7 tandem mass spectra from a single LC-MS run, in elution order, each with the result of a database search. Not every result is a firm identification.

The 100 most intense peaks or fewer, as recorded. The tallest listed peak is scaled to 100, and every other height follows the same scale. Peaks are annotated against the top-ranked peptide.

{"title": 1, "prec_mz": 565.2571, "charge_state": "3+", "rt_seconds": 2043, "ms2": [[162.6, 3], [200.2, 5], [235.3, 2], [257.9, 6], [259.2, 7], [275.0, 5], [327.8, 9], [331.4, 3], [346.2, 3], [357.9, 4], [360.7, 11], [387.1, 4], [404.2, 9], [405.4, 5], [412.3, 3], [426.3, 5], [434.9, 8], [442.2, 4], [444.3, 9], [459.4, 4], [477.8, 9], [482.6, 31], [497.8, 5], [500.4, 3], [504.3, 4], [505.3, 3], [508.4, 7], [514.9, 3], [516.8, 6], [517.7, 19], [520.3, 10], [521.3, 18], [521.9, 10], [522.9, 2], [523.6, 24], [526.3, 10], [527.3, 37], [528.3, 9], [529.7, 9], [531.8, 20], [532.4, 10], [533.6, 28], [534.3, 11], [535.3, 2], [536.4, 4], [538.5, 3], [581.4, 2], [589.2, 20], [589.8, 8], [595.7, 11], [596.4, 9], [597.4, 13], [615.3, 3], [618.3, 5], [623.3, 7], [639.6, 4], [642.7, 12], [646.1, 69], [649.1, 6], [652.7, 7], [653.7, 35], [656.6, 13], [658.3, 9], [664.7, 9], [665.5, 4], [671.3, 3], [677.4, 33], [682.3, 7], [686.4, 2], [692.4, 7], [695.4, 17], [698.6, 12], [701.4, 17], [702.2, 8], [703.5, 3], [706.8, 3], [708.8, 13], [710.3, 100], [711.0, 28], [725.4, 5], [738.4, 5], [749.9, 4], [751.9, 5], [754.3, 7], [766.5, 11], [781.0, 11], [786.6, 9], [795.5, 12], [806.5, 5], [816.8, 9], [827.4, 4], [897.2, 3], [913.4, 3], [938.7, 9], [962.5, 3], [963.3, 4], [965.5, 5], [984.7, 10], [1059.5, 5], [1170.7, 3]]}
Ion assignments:
963.3	y8
482.6	y8++
531.8	y9++
589.2	y10++
646.1	y11++
710.3	y12++
527.3	y13+++
275.0	b2
404.2	b3
701.4	y12-H2O++
Candidate sequences: {"NC(+57.02)ELDVTC(+57.02)NIKN(+0.98)GR": "40%", "NC(+57.02)ELDVTC(+57.02)N(+0.98)IKNGR": "40%"}
Positional isomers that this scan does not fully resolve.

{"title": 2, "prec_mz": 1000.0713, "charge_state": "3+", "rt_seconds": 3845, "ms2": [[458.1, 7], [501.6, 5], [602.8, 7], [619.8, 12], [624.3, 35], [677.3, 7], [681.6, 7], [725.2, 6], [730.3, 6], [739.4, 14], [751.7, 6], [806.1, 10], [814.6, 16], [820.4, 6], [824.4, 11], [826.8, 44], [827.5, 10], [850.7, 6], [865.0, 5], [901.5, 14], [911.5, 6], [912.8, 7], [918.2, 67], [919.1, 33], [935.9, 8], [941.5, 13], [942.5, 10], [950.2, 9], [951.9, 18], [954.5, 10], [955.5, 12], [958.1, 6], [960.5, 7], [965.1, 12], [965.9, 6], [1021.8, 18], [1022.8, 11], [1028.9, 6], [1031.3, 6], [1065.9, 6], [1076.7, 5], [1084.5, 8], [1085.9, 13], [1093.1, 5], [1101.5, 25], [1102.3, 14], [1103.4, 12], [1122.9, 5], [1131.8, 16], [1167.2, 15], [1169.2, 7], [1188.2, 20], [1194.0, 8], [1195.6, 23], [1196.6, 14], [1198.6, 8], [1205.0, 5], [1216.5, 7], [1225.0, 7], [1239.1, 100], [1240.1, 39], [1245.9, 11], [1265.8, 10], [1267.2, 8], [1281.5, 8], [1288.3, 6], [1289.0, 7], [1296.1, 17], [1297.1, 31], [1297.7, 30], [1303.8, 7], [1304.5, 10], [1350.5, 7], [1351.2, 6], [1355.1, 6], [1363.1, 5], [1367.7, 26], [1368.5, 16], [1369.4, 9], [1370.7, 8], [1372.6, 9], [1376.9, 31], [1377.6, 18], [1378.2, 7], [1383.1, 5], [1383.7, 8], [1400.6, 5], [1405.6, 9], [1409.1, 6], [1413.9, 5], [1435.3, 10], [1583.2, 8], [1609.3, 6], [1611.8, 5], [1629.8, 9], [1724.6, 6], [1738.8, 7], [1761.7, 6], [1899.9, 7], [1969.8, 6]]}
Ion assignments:
624.3	y5
739.4	y6
941.5	y8
1101.5	y9
814.6	y13++
965.1	y16++
1021.8	y17++
1085.9	y18++
1167.2	y19++
1195.6	y20++
1239.1	y21++
1376.9	y23++
918.2	y23+++
1629.8	b14
1188.2	b20++
1216.5	b21++
1383.1	b23++
1084.5	y9-NH3
1367.7	y23-H2O++
677.3	b12-H2O++
1611.8	b14-H2O
619.8	y10++ or b11-H2O++
942.5	y8 isotope
Candidate sequences: {"FVC(+57.02)N(+0.98)SGYKIEGDEEMHC(+57.02)SDDGFWSK": "40%"}

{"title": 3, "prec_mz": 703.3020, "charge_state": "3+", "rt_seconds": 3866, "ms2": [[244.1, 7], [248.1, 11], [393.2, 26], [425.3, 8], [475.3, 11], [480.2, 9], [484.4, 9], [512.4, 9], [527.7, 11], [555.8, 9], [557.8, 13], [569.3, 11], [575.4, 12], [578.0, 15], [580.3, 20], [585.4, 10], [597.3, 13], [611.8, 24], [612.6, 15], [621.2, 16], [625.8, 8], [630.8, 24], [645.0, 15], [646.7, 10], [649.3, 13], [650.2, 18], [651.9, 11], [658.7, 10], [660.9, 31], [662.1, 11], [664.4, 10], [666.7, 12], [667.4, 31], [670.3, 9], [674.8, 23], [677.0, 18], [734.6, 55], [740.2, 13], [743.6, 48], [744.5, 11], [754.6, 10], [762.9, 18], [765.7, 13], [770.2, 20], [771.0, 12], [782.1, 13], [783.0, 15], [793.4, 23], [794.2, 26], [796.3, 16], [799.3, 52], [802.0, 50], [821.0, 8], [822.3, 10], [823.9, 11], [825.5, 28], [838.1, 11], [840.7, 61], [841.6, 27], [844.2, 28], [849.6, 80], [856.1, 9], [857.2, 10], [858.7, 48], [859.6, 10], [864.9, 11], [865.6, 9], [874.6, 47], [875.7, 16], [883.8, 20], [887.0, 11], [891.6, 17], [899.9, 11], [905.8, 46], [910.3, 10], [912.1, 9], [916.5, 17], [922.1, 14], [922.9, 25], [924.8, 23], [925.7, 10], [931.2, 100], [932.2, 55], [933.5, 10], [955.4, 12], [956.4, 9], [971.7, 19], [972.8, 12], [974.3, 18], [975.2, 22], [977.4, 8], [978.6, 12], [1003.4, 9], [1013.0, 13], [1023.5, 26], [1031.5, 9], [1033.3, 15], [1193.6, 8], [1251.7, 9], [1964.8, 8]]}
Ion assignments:
244.1	y2
585.4	y5
743.6	y7
858.7	y8
971.7	y9
630.8	y11++
734.6	y13++
799.3	y14++
931.2	y16++
248.1	b2
512.4	b4
977.4	b8
569.3	b9++
625.8	b10++
883.8	b15++
393.2	b3-H2O
874.6	b15-H2O++
840.7	y15-H2O++ or y8-H2O
849.6	y15++ or b7
744.5	y7 isotope
859.6	y8 isotope
972.8	y9 isotope
Candidate sequences: {"C(+57.02)SYTEDAQC(+57.02)IDGTIEVPK and a sodium ion in place of a proton (+21.982 Da), position not fixed by the fragments": "90%"}

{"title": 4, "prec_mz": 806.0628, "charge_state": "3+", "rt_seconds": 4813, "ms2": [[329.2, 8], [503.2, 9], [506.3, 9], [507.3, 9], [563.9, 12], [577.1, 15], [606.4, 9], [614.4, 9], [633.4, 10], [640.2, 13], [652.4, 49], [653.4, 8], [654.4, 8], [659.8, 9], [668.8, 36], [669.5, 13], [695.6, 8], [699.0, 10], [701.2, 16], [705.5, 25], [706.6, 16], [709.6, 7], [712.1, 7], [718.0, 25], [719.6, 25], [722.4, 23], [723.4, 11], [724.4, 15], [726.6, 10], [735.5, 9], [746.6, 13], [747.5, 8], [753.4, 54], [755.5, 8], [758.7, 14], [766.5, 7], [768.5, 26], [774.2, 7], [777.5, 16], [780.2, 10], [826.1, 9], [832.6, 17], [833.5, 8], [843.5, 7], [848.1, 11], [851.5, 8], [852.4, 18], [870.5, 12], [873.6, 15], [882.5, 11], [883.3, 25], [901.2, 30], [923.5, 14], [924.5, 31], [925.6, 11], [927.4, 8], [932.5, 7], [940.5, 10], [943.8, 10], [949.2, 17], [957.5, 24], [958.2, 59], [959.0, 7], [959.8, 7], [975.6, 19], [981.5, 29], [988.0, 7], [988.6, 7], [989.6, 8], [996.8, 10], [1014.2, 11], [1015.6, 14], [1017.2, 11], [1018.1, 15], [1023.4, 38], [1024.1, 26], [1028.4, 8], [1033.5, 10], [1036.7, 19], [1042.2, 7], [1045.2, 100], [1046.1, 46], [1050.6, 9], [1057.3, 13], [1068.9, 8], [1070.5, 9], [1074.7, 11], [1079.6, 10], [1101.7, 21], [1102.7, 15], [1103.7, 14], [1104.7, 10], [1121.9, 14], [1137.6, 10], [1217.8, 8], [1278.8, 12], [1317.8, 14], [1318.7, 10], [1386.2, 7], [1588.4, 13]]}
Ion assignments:
652.4	y5
753.4	y6
852.4	y7
981.5	y8
1137.6	y10
633.4	y11++
746.6	y13++
1018.1	y18++
668.8	b13++
832.6	b16++
883.3	b17++
975.6	b19++
1057.3	b20++
1121.9	b21++
735.5	y6-H2O
709.6	b14-H2O++
695.6	a7
653.4	y5 isotope
Candidate sequences: {"QGPVN(+0.98)LLSDPEQGVEVTGQYER": "45%", "QGPVNLLSDPEQ(+0.98)GVEVTGQYER": "25%", "Q(+0.98)GPVNLLSDPEQGVEVTGQYER": "10%"}
Positional isomers that this scan does not fully resolve.

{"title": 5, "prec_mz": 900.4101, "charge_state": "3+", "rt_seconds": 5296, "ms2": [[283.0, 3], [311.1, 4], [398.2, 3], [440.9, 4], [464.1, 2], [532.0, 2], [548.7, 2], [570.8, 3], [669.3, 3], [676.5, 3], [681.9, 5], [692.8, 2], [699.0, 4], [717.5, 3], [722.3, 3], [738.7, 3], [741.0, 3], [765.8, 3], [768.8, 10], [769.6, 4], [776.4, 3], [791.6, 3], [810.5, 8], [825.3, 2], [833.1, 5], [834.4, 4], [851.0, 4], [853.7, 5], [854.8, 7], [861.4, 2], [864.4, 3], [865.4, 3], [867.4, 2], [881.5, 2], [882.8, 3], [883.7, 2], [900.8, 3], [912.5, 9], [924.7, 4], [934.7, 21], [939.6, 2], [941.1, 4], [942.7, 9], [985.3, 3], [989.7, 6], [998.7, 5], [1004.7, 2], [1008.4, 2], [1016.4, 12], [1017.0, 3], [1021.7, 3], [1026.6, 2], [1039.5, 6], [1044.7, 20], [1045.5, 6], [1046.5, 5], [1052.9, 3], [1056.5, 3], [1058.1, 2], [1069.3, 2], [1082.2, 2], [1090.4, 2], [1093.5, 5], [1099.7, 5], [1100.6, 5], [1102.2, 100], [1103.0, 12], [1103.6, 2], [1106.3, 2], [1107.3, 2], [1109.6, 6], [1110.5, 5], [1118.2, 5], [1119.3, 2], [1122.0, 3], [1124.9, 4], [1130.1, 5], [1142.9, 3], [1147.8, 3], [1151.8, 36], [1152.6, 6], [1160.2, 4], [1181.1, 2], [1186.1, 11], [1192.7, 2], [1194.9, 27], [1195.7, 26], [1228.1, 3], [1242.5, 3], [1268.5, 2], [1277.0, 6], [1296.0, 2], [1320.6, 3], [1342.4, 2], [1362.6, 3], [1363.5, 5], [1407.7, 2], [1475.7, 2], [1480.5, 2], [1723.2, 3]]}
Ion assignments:
717.5	y6
1008.4	y8
1362.6	y12
681.9	y12++
1475.7	y13
810.5	y15++
934.7	y17++
1016.4	y18++
1044.7	y19++
1102.2	y20++
1151.8	y21++
1194.9	y22++
311.1	b2
398.2	b3
1186.1	y22-H2O++
Candidate sequences: {"M(+15.99)YSVN(+0.98)GYTFGSLPGLSMC(+57.02)AEDRVK": "95%"}
Chemical formula: C116H179N29O39S3
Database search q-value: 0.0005
Order not shown by the fragments: M1-Y2, T8-F9, G10-S11, P13-S16, M17-C18, A19-K24

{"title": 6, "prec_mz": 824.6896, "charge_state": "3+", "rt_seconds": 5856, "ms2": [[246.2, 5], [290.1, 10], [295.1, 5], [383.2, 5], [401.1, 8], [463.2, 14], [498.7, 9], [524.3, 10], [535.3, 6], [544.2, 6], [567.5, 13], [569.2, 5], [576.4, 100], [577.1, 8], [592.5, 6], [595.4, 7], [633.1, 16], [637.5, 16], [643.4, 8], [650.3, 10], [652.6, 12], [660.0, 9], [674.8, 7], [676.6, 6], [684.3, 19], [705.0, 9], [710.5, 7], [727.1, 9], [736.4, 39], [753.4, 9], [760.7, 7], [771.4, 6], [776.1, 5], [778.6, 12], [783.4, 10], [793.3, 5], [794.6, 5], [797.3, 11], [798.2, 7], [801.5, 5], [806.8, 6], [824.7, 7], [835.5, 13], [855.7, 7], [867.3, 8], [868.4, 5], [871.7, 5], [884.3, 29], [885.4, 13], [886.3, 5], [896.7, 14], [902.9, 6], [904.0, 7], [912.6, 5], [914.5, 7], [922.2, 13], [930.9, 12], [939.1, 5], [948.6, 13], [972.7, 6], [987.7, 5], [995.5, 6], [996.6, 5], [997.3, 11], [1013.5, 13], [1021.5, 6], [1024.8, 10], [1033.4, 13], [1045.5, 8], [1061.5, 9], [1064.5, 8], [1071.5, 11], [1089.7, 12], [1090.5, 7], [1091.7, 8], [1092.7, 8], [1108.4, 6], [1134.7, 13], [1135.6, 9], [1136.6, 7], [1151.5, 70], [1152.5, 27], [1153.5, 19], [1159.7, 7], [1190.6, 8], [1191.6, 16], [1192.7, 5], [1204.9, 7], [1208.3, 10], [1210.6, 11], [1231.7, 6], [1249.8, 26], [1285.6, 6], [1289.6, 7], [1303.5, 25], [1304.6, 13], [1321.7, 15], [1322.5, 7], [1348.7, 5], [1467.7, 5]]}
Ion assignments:
290.1	y2
650.3	y5
797.3	y6
884.3	y7
997.3	y8
1151.5	y10
576.4	y10++
705.0	y13++
778.6	y14++
939.1	y17++
1089.7	y20++
295.1	b2
1064.5	b9
1208.3	b11
1321.7	b12
401.1	y3-H2O
867.3	y7-NH3
463.2	b4-H2O
1303.5	b12-H2O
652.6	b12-H2O++
633.1	y11++ or y5-NH3
798.2	y6 isotope
868.4	y7-NH3 isotope
885.4	y7 isotope
1152.5	y10 isotope
1304.6	b12-H2O isotope
1322.5	b12 isotope
Candidate sequences: {"MYSVN(+0.98)GYTFGSLPGLSM(+15.99)C(+57.02)AEDR": "75%"}

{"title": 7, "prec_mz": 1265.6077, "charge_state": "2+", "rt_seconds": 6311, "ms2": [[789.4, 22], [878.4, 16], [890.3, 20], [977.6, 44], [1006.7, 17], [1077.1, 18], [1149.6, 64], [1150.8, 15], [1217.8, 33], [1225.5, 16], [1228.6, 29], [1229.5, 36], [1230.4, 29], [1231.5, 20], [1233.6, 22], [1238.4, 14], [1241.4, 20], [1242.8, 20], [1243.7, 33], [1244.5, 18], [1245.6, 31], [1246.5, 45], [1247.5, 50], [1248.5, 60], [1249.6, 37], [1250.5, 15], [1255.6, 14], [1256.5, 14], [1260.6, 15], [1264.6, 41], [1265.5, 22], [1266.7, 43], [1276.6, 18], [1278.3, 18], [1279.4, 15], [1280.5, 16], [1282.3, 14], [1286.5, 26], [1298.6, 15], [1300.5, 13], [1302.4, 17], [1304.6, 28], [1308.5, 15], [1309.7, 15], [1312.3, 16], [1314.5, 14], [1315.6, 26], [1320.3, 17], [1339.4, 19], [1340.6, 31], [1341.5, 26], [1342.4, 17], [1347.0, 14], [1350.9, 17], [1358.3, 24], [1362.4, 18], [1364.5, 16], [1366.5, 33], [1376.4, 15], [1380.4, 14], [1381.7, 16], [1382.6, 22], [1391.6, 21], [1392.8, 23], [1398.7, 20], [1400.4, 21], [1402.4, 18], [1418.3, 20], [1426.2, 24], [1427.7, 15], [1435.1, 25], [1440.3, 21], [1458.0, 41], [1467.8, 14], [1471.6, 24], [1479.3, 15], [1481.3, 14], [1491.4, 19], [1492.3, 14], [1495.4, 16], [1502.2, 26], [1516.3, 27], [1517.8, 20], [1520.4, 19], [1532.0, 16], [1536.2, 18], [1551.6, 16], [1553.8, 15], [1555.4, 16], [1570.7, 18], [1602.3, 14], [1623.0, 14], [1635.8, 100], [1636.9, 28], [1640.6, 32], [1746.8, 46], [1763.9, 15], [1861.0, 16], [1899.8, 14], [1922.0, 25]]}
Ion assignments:
789.4	y7
890.3	y8
977.6	y9
1149.6	y11
1391.6	y13
1635.8	y15
1763.9	y16
1922.0	y18
1381.7	b12
1553.8	b14
878.4	b8-NH3
1256.5	precursor-H2O++
1150.8	y11 isotope
1636.9	y15 isotope
Candidate sequences: {"NSLFFSAQPFEITASTNN(+0.98)EGNLK": "35%", "NSLFFSAQPFEITASTNNEGN(+0.98)LK": "25%", "NSLFFSAQPFEITASTN(+0.98)NEGNLK": "25%"}
Positional isomers that this scan does not fully resolve.

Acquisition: The sample comes from Homo sapiens. The sample: material: blood plasma, immunodepleted of 14 abundant proteins. Protease for the digest: trypsin. Spectra from LTQ Orbitrap Elite, fragmentation method CID. Fragment tolerance: 0.5 m/z.